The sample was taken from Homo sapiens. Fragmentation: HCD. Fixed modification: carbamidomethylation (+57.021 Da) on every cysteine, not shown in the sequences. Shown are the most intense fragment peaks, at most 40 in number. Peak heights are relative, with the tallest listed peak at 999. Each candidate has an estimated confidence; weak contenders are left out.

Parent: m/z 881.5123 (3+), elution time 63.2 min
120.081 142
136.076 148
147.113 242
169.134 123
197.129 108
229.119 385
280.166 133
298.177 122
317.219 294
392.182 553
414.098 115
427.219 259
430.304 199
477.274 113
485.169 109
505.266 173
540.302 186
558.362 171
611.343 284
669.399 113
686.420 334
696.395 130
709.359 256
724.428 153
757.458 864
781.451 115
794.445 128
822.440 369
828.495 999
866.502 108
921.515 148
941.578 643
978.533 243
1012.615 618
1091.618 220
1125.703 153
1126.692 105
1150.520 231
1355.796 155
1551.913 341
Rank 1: VEYIFGIVGIPVTEIAIAAQQLGIK
Probability correct: 99%
Monoisotopic mass: 2641.5095 Da
Mass error: +2.1 ppm
Intensity explained: 90%
Protein match: 2-hydroxyacyl-CoA lyase 1 (HACL1, Q9UJ83)
Residues: 29-53
Organism: Homo sapiens
Residues the ladder does not order: V1-E2, F5-G6, P11-V12, T13-E14, G23-I24
Ion assignments: 147.113: y1+, 317.219: y3+, 430.304: y4+, 558.362: y5+, 686.420: y6+, 757.458: y7+, 828.495: y8+, 941.578: y9+, 1012.615: y10+, 1125.703: y11+, 1355.796: y13+, 1551.913: y15+, 229.119: b2+, 392.182: b3+, 505.266: b4+, 709.359: b6+, 822.440: b7+, 921.515: b8+, 978.533: b9+, 1091.618: b10+, 669.399: y6-NH3+, 477.274: a4+, 794.445: a7+, 169.134: PV-CO internal, 197.129: PV internal, 280.166: PVT-H2O internal, 298.177: PVT internal, 427.219: PVTE internal, 540.302: PVTEI internal, 611.343: PVTEIA internal, 120.081: imm F, 136.076: imm Y